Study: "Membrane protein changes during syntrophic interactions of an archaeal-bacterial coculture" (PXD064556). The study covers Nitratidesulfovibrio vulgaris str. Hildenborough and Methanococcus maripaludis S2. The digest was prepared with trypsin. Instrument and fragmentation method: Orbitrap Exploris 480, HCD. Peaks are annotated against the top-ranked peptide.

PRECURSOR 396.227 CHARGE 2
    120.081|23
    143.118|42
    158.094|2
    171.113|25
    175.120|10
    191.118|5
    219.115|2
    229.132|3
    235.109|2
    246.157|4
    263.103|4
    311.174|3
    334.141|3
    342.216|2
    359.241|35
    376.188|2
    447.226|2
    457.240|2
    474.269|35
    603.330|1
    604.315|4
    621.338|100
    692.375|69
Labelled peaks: y1 +R (175.120); y2 +A (246.157); y3 +L (359.241); y4 +D (474.269); y5 +F (621.338); y5(2+) (311.174); y6 +A (692.375); b2 +VA (171.113); y1-NH3 (158.094); y2-NH3 (229.132); y3-NH3 (342.216); y4-NH3 (457.240); y5-H2O (603.330); y5-NH3 (604.315); a2 (143.118); internal AF-CO (191.118); internal AF (219.115); internal FD-CO (235.109); internal FD (263.103); internal AFD (334.141); internal FDL (376.188); internal AFDL (447.226); imm. F (120.081)
Putative peptide: VAFDLAR - 99%
Modifications: none | Calculated mass: 790.4337 Da | Matched intensity: 100% | Cleavages seen: 6 of 6 | Protein match: Universal stress protein family (DVU_0261, Q72FF3) | Stretches of unproven order: none